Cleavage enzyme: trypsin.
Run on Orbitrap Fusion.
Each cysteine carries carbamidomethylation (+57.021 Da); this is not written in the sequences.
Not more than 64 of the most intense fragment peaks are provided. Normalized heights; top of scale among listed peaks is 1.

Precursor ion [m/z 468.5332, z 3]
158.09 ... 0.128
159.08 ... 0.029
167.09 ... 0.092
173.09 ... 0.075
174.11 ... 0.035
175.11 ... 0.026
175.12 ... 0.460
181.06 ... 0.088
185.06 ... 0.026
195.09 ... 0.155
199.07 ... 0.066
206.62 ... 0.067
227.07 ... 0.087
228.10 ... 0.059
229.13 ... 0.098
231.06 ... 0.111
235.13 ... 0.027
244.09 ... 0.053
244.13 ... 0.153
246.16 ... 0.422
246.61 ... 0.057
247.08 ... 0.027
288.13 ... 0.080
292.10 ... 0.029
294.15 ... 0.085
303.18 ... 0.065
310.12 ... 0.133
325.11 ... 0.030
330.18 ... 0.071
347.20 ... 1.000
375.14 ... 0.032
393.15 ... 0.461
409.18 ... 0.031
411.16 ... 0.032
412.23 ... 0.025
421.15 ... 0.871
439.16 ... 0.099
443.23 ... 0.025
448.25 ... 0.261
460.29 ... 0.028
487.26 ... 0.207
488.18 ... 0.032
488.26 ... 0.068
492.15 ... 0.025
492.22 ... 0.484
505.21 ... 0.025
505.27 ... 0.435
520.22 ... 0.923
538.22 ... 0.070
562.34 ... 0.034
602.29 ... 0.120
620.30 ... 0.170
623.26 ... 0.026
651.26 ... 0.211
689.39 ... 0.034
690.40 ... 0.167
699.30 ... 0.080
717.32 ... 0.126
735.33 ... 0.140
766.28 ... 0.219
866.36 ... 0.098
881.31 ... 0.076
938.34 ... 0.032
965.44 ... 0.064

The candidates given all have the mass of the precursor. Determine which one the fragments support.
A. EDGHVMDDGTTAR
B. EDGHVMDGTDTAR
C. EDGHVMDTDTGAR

Best fit: A
Count the b and y ions that match: 12 for A, 10 for B and 9 for C.

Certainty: very strong
Peak annotations: 158.09 -> y1-NH3; 159.08 -> int. GT; 167.09 -> int. GH-CO; 173.09 -> int. TA; 174.11 -> y3^2+; 175.12 -> y1; 195.09 -> int. GH; 227.07 -> b2-H2O; 229.13 -> y2-NH3; 231.06 -> int. DD; 244.13 -> y5-H2O^2+; 246.16 -> y2; 247.08 -> int. MD; 294.15 -> int. GHV; 310.12 -> int. DGH; 330.18 -> y3-NH3; 347.20 -> y3; 409.18 -> int. DGHV; 411.16 -> a4; 421.15 -> b4-H2O; 439.16 -> b4; 448.25 -> y4; 487.26 -> y5-H2O; 505.27 -> y5; 520.22 -> b5-H2O; 538.22 -> b5; 602.29 -> y6-H2O; 620.30 -> y6; 651.26 -> b6-H2O; 717.32 -> y7-H2O; 735.33 -> y7; 766.28 -> b7-H2O; 866.36 -> y8; 881.31 -> b8-H2O; 938.34 -> b9-H2O; 965.44 -> y9